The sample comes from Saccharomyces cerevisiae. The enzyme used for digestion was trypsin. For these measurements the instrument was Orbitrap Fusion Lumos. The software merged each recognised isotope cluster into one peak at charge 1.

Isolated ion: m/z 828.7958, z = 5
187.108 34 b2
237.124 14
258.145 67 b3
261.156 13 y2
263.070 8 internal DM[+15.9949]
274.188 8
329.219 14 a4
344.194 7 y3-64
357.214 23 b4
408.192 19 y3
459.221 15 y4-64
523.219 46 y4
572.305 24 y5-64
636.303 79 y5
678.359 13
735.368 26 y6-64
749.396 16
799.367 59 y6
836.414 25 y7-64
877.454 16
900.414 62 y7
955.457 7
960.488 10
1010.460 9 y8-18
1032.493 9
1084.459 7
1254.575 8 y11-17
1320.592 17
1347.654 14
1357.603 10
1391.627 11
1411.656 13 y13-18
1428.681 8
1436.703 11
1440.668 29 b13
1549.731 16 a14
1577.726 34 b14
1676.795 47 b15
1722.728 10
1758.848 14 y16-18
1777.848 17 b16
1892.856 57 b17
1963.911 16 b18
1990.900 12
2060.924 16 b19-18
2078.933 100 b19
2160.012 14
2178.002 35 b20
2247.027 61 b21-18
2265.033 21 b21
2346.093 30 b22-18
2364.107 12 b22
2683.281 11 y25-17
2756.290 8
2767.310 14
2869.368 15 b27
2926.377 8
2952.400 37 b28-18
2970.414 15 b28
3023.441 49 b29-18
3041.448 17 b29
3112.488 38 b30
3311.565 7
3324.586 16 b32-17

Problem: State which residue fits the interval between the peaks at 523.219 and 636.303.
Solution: Delta = 113.084; match: leucine or isoleucine (L/I) (residue mass 113.084).

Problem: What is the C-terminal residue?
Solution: That is lysine (K).

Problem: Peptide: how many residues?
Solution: Number of residues: 38.

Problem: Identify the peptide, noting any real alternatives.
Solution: SVAVYSDPDKYSQHVTDADVSVPLHGTTAAQTYLDM[+15.9949]NK
Reliability: firm
Lower-ranked matches: n/a